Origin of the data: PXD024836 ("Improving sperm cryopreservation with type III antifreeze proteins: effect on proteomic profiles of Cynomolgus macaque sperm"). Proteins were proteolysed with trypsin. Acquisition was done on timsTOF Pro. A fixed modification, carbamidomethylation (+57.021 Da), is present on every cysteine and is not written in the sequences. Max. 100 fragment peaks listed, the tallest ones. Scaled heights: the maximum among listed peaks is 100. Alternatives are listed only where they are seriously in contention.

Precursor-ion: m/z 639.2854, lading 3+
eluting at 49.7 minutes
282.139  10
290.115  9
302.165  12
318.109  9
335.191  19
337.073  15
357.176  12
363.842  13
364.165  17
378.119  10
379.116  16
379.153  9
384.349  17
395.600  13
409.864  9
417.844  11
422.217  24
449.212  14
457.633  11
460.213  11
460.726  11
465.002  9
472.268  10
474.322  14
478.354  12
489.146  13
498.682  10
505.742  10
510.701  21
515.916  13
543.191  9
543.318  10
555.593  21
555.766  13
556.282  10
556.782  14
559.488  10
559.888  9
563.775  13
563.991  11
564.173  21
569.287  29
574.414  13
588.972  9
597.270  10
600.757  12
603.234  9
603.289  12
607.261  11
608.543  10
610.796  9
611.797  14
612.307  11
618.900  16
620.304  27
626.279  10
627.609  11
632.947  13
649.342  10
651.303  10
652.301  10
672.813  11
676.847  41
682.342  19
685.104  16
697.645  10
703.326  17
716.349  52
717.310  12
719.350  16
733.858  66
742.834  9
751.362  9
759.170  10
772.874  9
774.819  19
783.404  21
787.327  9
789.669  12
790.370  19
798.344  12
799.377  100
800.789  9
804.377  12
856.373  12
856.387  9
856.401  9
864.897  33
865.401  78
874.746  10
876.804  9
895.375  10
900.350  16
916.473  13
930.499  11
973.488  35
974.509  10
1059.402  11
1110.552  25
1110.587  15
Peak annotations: 290.115 [a3], 318.109 [b3], 335.191 [y3], 422.217 [y4], 564.173 [b5], 569.287 [y5], 610.796 [y11-H2O++], 632.947 [p-H2O+++], 716.349 [y6], 733.858 [y13++], 790.370 [y14-H2O++], 799.377 [y14++], 856.387 [y15-NH3++], 864.897 [y15++], 865.401 [y15++ isotope], 916.473 [y8], 973.488 [y9], 1110.552 [y10]
Top hit: GEMMDLQHGSLFFSTSK as its M+1 isotope
Confidence: weak
Alternative assignments: GEMMDLQ(deam)HGSLFFSTSK - very weak
The 1 Da shift has two readings: isotope or deamidation.